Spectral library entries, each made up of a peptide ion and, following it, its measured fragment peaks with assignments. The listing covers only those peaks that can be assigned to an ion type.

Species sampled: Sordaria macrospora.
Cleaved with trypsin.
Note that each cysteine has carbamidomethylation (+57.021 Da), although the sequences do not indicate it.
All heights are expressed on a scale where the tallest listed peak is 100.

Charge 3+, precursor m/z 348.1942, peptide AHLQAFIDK
    120.081 : 100.0% [F immonium]
    262.140 : 47.4% [y_2]
    86.097 : 35.2% [L/I immonium]
    209.104 : 31.5% [b_2]
    375.222 : 30.7% [y_3]
    147.113 : 27.9% [y_1]
    322.186 : 23.9% [b_3]
    450.247 : 23.8% [b_4]
    521.285 : 23.8% [b_5]
    129.102 : 19.2% [y_1-H2O]
    84.045 : 17.4% [Q-NH3 immonium]
    84.081 : 16.6% [K-NH3 immonium]
    130.086 : 15.7% [y_1-NH3]
    504.257 : 9.8% [b_5-NH3]
    110.071 : 7.3% [H immonium]
    244.129 : 6.8% [y_2-H2O]
    191.118 : 6.5% [int(AF-CO)]
    493.289 : 5.8% [a_5]
    245.113 : 5.3% [y_2-NH3]
    251.150 : 4.5% [int(HL)]
    593.331 : 3.1% [y_5]
    229.117 : 2.4% [int(ID)]
    181.109 : 2.4% [a_2]
    379.211 : 2.3% [int(HLQ)]
    313.185 : 1.9% [int(LQA)]
    376.184 : 1.6% [int(FID)]
    101.072 : 1.4% [Q immonium]
    242.149 : 1.4% [int(LQ)]
    219.114 : 1.3% [int(AF)]
Confidence in the match: firm

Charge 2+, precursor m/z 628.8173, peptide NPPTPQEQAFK
    847.429 : 100.0% [y_7]
    1045.530 : 68.9% [y_9]
    571.796 : 54.4% [y_10^2]
    184.108 : 40.4% [a_2]
    424.219 : 18.8% [y_7^2]
    948.477 : 17.0% [y_8]
    212.103 : 16.5% [b_2]
    171.113 : 11.7% [int(PT-CO)]
    199.107 : 10.6% [int(PT)]
    147.113 : 9.9% [y_1]
    294.181 : 9.1% [y_2]
    750.373 : 7.6% [y_6]
    120.081 : 7.3% [F immonium]
    493.279 : 6.8% [y_4]
    129.102 : 6.7% [y_1-H2O]
    622.315 : 6.5% [y_5]
    292.129 : 6.4% [b_3-NH3]
    523.269 : 5.9% [y_9^2]
    483.219 : 5.6% [int(PQEQ)]
    296.160 : 5.3% [int(PPT)]
    355.160 : 5.3% [int(PQE)]
    829.415 : 4.8% [y_7-H2O]
    701.323 : 4.5% [int(PQEQAF)]
    554.260 : 4.4% [int(PQEQA)]
    130.086 : 3.9% [y_1-NH3]
    226.119 : 3.9% [int(PQ)]
    291.145 : 3.9% [b_3-H2O]
    309.155 : 3.4% [b_3]
    393.176 : 3.0% [b_4-NH3]
    365.222 : 2.3% [y_3]
    830.399 : 2.3% [y_7-NH3]
Confidence in the match: firm

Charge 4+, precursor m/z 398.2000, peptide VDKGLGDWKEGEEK
    129.102 : 100.0% [y_1-H2O]
    591.262 : 50.7% [y_5]
    624.296 : 25.1% [y_11^2]
    159.091 : 24.3% [W immonium]
    719.355 : 23.2% [y_6]
    147.113 : 23.1% [y_1]
    276.155 : 19.9% [y_2]
    258.146 : 19.2% [y_2-H2O]
    453.221 : 18.7% [y_7^2]
    130.086 : 17.9% [y_1-NH3]
    462.219 : 16.6% [y_4]
    573.245 : 12.8% [y_5-H2O]
    539.248 : 8.2% [y_9^2]
    887.428 : 6.9% [y_7-H2O]
    905.438 : 6.3% [y_7]
    1077.479 : 4.8% [y_9]
    343.160 : 2.8% [int(GLGD)]
Confidence in the match: firm